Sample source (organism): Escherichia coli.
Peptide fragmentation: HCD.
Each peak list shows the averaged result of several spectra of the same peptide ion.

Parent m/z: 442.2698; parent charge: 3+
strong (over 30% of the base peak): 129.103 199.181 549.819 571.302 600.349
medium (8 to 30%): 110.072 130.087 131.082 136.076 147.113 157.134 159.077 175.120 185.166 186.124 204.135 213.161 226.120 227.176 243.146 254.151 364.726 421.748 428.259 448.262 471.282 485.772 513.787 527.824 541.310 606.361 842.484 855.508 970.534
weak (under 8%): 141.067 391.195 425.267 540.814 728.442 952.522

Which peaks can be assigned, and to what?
[(147.11, "y1 +K"), (204.14, "y2 +G"), (855.51, "y8"), (428.26, "y8^2"), (970.53, "y9 +D"), (485.77, "y9^2"), (549.82, "y10^2 +K"), (606.36, "y11^2 +L"), (227.18, "b2 +LL"), (129.10, "y1-H2O"), (130.09, "y1-NH3"), (186.12, "y2-H2O"), (952.52, "y9-H2O"), (540.81, "y10-H2O^2"), (541.31, "y10-NH3^2"), (199.18, "a2")]

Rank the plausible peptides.
LLKDGDRLPIGK (confidence 0.99)

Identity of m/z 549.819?
m/z 549.819: y10^2, the last 10 residues (KDGDRLPIGK), charge 2+.

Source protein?
5-oxoprolinase subunit C (pxpC, P75745), residues 143 to 154.

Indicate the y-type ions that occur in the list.
y1, y2, y8, y9, y10 and y11.